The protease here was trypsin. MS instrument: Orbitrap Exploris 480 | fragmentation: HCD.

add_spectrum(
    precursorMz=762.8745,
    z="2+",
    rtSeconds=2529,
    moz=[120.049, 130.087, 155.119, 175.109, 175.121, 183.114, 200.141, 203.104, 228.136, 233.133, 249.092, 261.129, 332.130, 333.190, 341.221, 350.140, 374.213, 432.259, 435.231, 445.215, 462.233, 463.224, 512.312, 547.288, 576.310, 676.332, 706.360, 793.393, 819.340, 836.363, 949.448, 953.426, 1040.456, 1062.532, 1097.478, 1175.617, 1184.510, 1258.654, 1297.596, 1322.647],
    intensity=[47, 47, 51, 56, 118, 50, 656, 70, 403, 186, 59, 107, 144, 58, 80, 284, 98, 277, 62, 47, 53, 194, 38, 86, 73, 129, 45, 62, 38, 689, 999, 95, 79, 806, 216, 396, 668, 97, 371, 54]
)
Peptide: TTM(+15.99)ILLC(+57.02)EDGSLR
How sure: secure
PTMs: oxidation on M3 and carbamidomethylation on C7
Mass error: +1.4 ppm
Matched intensity: 63%
Bonds covered: 9 of 12
Precursor neutral mass: 1523.734 Da
Peak identities: 175.109 [a2+], 175.121 [y1+], 203.104 [b2+], 233.133 [internal M(+15.99)I-CO], 249.092 [internal TM(+15.99)], 261.129 [internal M(+15.99)I], 332.130 [b3-H2O+], 350.140 [b3+], 374.213 [internal M(+15.99)IL], 432.259 [y4+], 435.231 [a4+], 445.215 [b4-H2O+], 463.224 [b4+], 512.312 [b5-CH4SO+], 547.288 [y5+], 576.310 [b5+], 676.332 [y6+], 819.340 [y7-NH3+], 836.363 [y7+], 949.448 [y8+], 1062.532 [y9+], 1175.617 [y10+], 1258.654 [y11-CH4SO+], 1322.647 [y11+]